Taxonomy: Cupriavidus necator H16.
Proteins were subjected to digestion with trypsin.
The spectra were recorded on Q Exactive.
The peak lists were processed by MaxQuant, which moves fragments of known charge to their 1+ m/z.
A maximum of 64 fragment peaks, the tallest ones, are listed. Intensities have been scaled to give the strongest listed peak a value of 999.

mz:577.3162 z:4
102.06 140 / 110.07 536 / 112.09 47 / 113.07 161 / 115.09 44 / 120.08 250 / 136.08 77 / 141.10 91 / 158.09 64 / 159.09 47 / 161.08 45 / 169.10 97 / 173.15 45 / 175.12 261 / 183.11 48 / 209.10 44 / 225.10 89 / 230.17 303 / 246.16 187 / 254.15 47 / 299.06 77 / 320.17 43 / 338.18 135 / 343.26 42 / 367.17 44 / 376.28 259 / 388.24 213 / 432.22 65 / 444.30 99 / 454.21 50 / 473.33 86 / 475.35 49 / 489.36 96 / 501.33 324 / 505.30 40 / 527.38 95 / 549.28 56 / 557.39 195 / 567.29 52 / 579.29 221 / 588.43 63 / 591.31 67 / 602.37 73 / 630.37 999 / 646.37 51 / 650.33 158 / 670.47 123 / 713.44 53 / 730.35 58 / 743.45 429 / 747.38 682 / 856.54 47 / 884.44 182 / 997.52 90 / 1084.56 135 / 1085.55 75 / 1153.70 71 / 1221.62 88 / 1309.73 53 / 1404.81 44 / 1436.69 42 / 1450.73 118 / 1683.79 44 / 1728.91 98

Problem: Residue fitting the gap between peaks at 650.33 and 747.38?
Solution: The difference is 97.05, which corresponds to proline (P), residue mass 97.05.

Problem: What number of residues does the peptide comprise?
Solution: 20 residues in total.

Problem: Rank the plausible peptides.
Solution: (tmt)-SALELLSAAHSLHPAFGEAR
Confidence: 0.99

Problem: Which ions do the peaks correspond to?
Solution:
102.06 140 immonium E / 110.07 536 immonium H / 112.09 47 immonium R-NH3 / 113.07 161 ? / 115.09 44 ? / 120.08 250 immonium F / 136.08 77 ? / 141.10 91 internal-PA-CO / 158.09 64 y1-NH3 / 159.09 47 ? / 161.08 45 ? / 169.10 97 internal-PA / 173.15 45 ? / 175.12 261 y1 / 183.11 48 ? / 209.10 44 internal-AH / 225.10 89 internal-HS / 230.17 303 intact tag / 246.16 187 y2 / 254.15 47 ? / 299.06 77 ? / 320.17 43 internal-HSL-H2O / 338.18 135 internal-HSL / 343.26 42 ? / 367.17 44 internal-SAAH / 376.28 259 ? / 388.24 213 b2 / 432.22 65 y4 / 444.30 99 ? / 454.21 50 ? / 473.33 86 a3 / 475.35 49 ? / 489.36 96 ? / 501.33 324 b3 / 505.30 40 ? / 527.38 95 ? / 549.28 56 ? / 557.39 195 ? / 567.29 52 ? / 579.29 221 y5 / 588.43 63 ? / 591.31 67 ? / 602.37 73 a4 / 630.37 999 b4 / 646.37 51 b11-H2O 2+ / 650.33 158 y6 / 670.47 123 ? / 713.44 53 ? / 730.35 58 y7-NH3 / 743.45 429 b5 / 747.38 682 y7 / 856.54 47 b6 / 884.44 182 y8 / 997.52 90 y9 / 1084.56 135 y10 / 1085.55 75 ? / 1153.70 71 ? / 1221.62 88 y11 / 1309.73 53 b11 / 1404.81 44 b12-H2O / 1436.69 42 ? / 1450.73 118 y14 / 1683.79 44 ? / 1728.91 98 ?

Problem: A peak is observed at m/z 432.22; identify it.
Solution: At m/z 432.22 the ion is y4, which denotes the last 4 residues (GEAR), charge 1+.

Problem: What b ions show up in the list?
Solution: b2, b3, b4, b5, b6 and b11.

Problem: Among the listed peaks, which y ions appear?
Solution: y1, y2, y4, y5, y6, y7, y8, y9, y10, y11 and y14.